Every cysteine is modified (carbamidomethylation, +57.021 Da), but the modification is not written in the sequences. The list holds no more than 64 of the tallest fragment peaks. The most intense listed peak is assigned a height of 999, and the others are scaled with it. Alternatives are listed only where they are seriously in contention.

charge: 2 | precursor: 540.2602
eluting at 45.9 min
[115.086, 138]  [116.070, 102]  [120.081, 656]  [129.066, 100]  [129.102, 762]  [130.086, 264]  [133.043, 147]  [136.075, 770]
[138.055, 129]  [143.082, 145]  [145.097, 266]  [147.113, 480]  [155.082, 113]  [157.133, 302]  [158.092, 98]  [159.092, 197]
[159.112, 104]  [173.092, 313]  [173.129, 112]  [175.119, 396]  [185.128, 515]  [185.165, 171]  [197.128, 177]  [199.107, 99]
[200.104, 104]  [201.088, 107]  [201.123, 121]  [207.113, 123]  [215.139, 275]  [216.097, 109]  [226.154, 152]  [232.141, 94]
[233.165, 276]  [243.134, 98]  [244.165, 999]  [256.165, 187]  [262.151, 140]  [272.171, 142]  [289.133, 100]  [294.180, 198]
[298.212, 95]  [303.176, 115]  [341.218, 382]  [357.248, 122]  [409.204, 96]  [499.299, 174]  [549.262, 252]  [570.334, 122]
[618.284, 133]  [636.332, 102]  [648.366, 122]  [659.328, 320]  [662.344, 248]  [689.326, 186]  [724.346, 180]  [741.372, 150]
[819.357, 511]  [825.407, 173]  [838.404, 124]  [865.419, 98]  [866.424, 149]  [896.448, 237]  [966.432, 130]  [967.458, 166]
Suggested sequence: LFCCVQPR
Match probability: 99%
Alternative assignments: none found
PTMs: only the fixed ones
Formula: C46H74N14O12S2
Backbone bonds with an ion: 6 of 7
Species: Cupriavidus metallidurans
Observed mass: 1078.506 Da
Order not shown by the fragments: V5-Q6
Interpreted peaks: 120.081 is imm(F), 133.043 is imm(C(cam)), 158.092 is y1-NH3, 175.119 is y1, 233.165 is a2, 272.171 is y2, 499.299 is y4, 659.328 is y5, 819.357 is y6, 966.432 is y7

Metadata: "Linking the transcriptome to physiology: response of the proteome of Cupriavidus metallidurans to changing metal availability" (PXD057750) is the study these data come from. Sample: Cupriavidus metallidurans CH34. The sample: medium: Tris-buffered mineral salt medium with sodium gluconate. The peptides result from digestion with trypsin. Run on Orbitrap Exploris 480, fragmented with HCD.